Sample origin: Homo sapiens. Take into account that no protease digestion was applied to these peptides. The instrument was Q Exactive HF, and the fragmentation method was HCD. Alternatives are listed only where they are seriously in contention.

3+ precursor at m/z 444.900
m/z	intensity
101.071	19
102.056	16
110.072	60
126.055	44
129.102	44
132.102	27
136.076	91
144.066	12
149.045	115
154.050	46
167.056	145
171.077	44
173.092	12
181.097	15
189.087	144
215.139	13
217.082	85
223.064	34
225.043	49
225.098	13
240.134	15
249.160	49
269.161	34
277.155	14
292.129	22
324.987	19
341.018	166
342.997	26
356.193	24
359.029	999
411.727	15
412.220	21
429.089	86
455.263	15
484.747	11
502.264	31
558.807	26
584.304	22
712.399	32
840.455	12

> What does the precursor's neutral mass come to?
Result 1331.678 Da; calc: (m/z − 1.00728) × 3.

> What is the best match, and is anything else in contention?
SELYQKEVSHL (99%)

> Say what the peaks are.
{"y1": 132.102, "y2": 269.161, "y3": 356.193, "y4": 455.263, "y5": 584.304, "y6": 712.399, "y7": 840.455, "y8++": 502.264, "y9++": 558.807, "b2": 217.082, "y7-H2O++": 411.727, "y7-NH3++": 412.220, "a2": 189.087, "immonium Q": 101.071, "immonium E": 102.056, "immonium H": 110.072, "immonium Y": 136.076}

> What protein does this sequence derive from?
DNA polymerase delta catalytic subunit (POLD1, P28340), residues 1034 to 1044.